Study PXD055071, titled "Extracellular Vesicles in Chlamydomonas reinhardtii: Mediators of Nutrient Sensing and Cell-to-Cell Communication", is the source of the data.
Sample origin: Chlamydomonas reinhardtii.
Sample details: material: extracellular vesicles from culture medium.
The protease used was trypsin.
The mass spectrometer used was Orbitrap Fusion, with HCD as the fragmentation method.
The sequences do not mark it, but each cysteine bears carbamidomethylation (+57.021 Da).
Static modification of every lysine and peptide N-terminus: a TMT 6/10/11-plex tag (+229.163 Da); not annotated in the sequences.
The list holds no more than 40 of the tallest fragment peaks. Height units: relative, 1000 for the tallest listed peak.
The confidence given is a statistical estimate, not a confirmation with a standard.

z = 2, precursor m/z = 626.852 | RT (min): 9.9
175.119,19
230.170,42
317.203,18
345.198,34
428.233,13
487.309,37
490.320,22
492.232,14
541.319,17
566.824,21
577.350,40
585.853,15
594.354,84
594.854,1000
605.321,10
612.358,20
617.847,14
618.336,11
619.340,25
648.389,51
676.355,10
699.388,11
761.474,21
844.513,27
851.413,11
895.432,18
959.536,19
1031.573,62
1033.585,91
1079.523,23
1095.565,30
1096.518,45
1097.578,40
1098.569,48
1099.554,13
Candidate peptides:
1. DM(ox)IASGGK | 90%
Modifications: oxidation on M2; Bonds covered: 5 of 7; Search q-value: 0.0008; Precursor neutral mass: 1251.689 Da; Order not shown by the fragments: G6-K8
Peak assignments: 490.320 is y3 +GGK, 577.350 is y4 +S, 648.389 is y5 +A, 761.474 is y6 +I, 345.198 is b1 +D, 492.232 is b2 +M(ox), 605.321 is b3 +I, 676.355 is b4 +A, 844.513 is y7-CH4SO, 428.233 is b2-CH4SO, 541.319 is b3-CH4SO, 612.358 is b4-CH4SO, 699.388 is b5-CH4SO, 317.203 is a1, 594.854 is prec-CH4SO²⁺, 617.847 is prec-H2O²⁺, 618.336 is prec-NH3²⁺, 230.170 is intact tag